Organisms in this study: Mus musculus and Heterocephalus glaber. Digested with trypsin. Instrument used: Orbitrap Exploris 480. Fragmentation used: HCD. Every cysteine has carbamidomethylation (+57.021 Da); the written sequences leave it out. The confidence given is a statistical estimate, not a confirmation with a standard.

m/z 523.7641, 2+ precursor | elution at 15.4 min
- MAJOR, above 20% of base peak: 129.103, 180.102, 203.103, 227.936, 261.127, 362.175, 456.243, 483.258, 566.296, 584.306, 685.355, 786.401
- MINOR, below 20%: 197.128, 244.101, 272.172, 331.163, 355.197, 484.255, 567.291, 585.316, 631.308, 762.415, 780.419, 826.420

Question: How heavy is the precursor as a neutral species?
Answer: 1045.514 Da, calculated as (m/z − 1.00728) × 2.

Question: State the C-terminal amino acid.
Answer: S = serine.

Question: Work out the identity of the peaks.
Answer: 203.10 = y2, 331.16 = y3, 685.36 = y6, 786.40 = y7, 261.13 = b2, 362.18 = b3, 197.13 = b2-CH4SO, 826.42 = b7-H2O, 355.20 = int(PEK), 483.26 = int(PEKQ)

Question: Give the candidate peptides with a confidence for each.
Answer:
- LM[Oxidation]TPEKQPS (confidence 99%)